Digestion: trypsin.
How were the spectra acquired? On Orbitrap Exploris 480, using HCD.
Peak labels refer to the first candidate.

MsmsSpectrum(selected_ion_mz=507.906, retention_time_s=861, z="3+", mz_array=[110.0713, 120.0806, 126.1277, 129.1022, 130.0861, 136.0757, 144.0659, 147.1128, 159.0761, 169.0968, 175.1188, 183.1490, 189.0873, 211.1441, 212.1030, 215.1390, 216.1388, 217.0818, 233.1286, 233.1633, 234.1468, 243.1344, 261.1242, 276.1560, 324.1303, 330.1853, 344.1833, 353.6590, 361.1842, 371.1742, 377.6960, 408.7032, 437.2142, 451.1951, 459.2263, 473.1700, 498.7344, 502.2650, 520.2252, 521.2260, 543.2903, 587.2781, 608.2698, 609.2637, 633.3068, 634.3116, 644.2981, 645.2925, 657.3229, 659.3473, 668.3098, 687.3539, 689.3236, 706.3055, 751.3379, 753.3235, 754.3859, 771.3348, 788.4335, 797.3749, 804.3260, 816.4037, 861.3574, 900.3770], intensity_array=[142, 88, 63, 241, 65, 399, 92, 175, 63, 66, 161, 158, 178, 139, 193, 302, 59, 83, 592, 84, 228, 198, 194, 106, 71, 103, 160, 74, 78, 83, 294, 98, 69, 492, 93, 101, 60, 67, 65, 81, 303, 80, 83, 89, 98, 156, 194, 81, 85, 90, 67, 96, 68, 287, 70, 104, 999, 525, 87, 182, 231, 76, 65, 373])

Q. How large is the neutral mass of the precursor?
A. The expression (m/z − 1.00728) × 3 evaluates to 1520.696 Da.

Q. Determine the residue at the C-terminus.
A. K, lysine.

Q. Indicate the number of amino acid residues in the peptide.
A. A total of 13 residues.

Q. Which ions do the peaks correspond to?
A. y1 +K (147.1128), y2 +S (234.1468), y5 +MED (609.2637), y6 +P (706.3055), y6^2+ (353.6590), y11^2+ (668.3098), b3 +GEH (324.1303), b4 +L (437.2142), b6 +LH (687.3539), b6^2+ (344.1833), b7 +E (816.4037), b7^2+ (408.7032), b10^2+ +PME (587.2781), y1-18 (129.1022), y1-17 (130.0861), a2 (159.0761), imm(H) (110.0713)

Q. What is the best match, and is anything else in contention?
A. {"GEHLLHEPMEDSK": 0.99}

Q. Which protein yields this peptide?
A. Utrophin (Utrn, E9Q6R7), residues 1816 to 1828.

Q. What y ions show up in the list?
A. y1, y2, y5, y6 and y11.